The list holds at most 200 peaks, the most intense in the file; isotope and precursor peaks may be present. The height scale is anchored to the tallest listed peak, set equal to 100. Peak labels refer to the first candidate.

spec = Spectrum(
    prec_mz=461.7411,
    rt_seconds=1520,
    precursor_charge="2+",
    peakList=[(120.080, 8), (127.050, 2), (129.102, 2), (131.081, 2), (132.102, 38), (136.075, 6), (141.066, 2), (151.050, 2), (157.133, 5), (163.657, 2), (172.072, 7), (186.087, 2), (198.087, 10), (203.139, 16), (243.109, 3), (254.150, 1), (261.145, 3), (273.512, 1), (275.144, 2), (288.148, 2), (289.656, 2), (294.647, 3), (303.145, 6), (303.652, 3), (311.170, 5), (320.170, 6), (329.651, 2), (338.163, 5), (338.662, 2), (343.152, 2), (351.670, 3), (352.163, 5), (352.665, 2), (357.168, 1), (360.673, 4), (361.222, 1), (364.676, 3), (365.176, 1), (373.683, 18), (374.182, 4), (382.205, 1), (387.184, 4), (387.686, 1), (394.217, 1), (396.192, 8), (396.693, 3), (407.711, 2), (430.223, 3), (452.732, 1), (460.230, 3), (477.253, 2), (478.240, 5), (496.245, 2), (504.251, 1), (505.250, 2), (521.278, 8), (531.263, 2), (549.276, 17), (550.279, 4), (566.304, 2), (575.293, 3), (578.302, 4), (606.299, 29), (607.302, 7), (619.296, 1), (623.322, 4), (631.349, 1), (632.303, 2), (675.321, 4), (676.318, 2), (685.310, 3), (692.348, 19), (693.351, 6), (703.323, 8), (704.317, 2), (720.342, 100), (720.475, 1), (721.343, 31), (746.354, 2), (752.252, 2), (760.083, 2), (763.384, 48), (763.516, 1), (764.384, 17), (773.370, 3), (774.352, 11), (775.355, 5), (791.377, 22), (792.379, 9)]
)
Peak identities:
mz,ion
132.102,y(1)+
203.139,y(2)+
320.170,b(2)+
478.240,b(4)+
549.276,b(5)+
275.144,b(5)++
606.299,b(6)+
303.652,b(6)++
720.342,b(7)+
360.673,b(7)++
791.377,b(8)+
396.192,b(8)++
303.145,b(2)-NH3+
531.263,b(5)-H2O+
294.647,b(6)-H2O++
351.670,b(7)-H2O++
352.163,b(7)-NH3++
773.370,b(8)-H2O+
774.352,b(8)-NH3+
387.184,b(8)-H2O++
521.278,a(5)+
578.302,a(6)+
692.348,a(7)+
763.384,a(8)+
452.732,prec-H2O++
172.072,internal GN
186.087,internal NA
243.109,internal AGN
136.075,immonium Y
352.665,b(7)-NH3++ 13C
387.686,b(8)-H2O++ 13C
396.693,b(8)++ 13C
550.279,b(5)+ 13C
607.302,b(6)+ 13C
693.351,a(7)+ 13C
721.343,b(7)+ 13C
764.384,a(8)+ 13C
775.355,b(8)-NH3+ 13C
792.379,b(8)+ 13C
Candidate sequences: {"YRGTAGNAL": "99%"}
Modifications: none
Monoisotopic mass: 921.4668 Da
Backbone bonds with an ion: 6 of 8
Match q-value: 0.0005
Protein: Fibrinogen beta chain (FGB, P02675)
Specificity: one end was not made by the enzyme

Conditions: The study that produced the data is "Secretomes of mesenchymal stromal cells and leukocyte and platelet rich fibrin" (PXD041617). The biological source of the sample is Homo sapiens. Sample details: material: L-PRF conditioned medium; extract: conditioned medium, 3 kDa ultrafiltration. The protein sample was treated with trypsin for digestion. Instrument: LTQ Orbitrap Elite, HCD.